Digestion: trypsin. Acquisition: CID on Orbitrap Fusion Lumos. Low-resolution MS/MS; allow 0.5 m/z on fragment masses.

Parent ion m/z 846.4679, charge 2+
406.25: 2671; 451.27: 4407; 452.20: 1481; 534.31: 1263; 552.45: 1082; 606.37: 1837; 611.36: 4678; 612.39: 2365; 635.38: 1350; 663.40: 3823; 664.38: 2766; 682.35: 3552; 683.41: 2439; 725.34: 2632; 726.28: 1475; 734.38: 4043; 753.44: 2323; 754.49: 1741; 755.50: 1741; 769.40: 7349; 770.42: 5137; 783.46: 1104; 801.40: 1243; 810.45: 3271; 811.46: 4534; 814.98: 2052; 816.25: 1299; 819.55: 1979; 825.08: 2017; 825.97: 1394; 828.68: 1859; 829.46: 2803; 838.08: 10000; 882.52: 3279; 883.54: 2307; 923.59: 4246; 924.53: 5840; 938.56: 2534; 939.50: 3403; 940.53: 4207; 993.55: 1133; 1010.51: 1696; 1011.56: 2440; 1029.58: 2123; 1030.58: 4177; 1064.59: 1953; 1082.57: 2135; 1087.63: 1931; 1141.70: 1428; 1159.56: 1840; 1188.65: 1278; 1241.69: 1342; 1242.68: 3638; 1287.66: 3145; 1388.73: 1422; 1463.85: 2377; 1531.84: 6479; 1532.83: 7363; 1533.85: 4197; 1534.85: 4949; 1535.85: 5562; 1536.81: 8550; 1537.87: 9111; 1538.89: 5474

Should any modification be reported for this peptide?
Yes; a TMTpro tag on the N-terminus, carbamidomethylation on C8 and a TMTpro tag on K9.

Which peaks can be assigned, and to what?
  406.25 b1
  451.27 y1
  452.20 y1 isotope
  534.31 b2
  611.36 y2
  612.39 y2 isotope
  635.38 a3
  663.40 b3
  682.35 y3
  769.40 y4
  810.45 b4
  882.52 y5
  883.54 y5 isotope
  923.59 b5
  993.55 b6-NH3
  1010.51 b6
  1011.56 y6-H2O
  1029.58 y6
  1064.59 b7-NH3
  1241.69 b8

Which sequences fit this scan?
[TMTpro]-TQEFLSAC[Carbamidomethyl]K[TMTpro]
ID confidence: confident, 99%

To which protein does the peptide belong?
Syntaxin-5 (Stx5, Q08851), residues 61 to 69.